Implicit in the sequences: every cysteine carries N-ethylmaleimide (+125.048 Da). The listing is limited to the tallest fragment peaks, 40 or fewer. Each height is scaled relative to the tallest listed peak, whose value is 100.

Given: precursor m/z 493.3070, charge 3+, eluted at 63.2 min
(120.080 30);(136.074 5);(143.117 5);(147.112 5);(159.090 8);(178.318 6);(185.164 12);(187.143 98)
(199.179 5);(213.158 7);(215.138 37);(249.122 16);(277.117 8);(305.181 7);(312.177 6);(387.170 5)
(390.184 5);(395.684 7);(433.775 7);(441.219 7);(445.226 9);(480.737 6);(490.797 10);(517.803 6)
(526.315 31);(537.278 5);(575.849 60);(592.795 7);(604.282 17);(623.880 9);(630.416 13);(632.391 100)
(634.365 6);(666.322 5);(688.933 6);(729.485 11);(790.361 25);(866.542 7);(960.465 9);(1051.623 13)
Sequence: TLIVANHVVLLSAK
How sure: almost certain
PTMs: none; Molecular formula: C68H120N18O18; Calculated mass: 1476.9028 Da; Error: -2.5 ppm; Intensity explained: 68%; Backbone bonds with an ion: 10 of 13; Neutral mass: 1476.899 Da; Residues the ladder does not order: V9-L11, S12-A13
Ion assignments:
(120.080 30) [unknown];(136.074 5) [unknown];(143.117 5) [unknown];(147.112 5) [y1];(159.090 8) [unknown];(178.318 6) [unknown];(185.164 12) [internal IV-CO];(187.143 98) [a2]
(199.179 5) [unknown];(213.158 7) [internal IV];(215.138 37) [b2];(249.122 16) [unknown];(277.117 8) [unknown];(305.181 7) [y3];(312.177 6) [unknown];(387.170 5) [unknown]
(390.184 5) [unknown];(395.684 7) [unknown];(433.775 7) [y8(2+)];(441.219 7) [unknown];(445.226 9) [unknown];(480.737 6) [unknown];(490.797 10) [y9(2+)];(517.803 6) [y10-NH3(2+)]
(526.315 31) [y10(2+)];(537.278 5) [unknown];(575.849 60) [y11(2+)];(592.795 7) [unknown];(604.282 17) [unknown];(623.880 9) [y12-NH3(2+)];(630.416 13) [y6];(632.391 100) [y12(2+)]
(634.365 6) [unknown];(666.322 5) [unknown];(688.933 6) [y13(2+)];(729.485 11) [y7];(790.361 25) [unknown];(866.542 7) [y8];(960.465 9) [unknown];(1051.623 13) [y10]

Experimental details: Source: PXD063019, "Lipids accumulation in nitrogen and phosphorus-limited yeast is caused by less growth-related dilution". Species listed for the study: Yarrowia lipolytica and Rhodotorula toruloides. Recorded for this sample: strain: IFO0880; material: cells; method: label-free data-dependent acquisition, Orbitrap Fusion Lumos. The peptides come from proteins digested with trypsin. Frag. method: HCD.